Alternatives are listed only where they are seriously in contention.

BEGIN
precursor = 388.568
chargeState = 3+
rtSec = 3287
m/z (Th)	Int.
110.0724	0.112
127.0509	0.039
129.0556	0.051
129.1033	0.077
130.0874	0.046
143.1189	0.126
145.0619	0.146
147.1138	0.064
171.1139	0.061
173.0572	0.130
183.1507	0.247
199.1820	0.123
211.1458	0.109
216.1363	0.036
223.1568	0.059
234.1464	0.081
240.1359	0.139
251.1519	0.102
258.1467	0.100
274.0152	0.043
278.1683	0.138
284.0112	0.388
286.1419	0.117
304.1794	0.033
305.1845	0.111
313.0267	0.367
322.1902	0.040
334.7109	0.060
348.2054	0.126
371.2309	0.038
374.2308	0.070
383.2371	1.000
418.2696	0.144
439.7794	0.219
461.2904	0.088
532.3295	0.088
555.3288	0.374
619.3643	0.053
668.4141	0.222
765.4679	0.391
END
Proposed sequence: DGLLPLHIASK, near certain
Molecular formula: C53H90N14O15 | Neutral mass: 1162.682 Da
Ions assigned:
- y1, 147.1138
- y2, 234.1464
- y3, 305.1845
- y4, 418.2696
- y5, 555.3288
- y5²⁺, 278.1683
- y6, 668.4141
- y6²⁺, 334.7109
- y7, 765.4679
- y7²⁺, 383.2371
- y8²⁺, 439.7794
- b2, 173.0572
- b3, 286.1419
- y1-H2O, 129.1033
- y1-NH3, 130.0874
- y2-H2O, 216.1363
- y7-H2O²⁺, 374.2308
- a2, 145.0619
- a3, 258.1467
- GL-CO internal, 143.1189
- GL internal, 171.1139
- LP-CO internal, 183.1507
- LP internal, 211.1458
- LH-CO internal, 223.1568
- LH internal, 251.1519
- HIA internal, 322.1902
- PLH internal, 348.2054
- LPLH internal, 461.2904
- PLHIA internal, 532.3295
- PLHIAS internal, 619.3643
- imm. H, 110.0724

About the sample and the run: Organism of origin: Homo sapiens. The peptides result from digestion with trypsin. The method of fragmentation was HCD.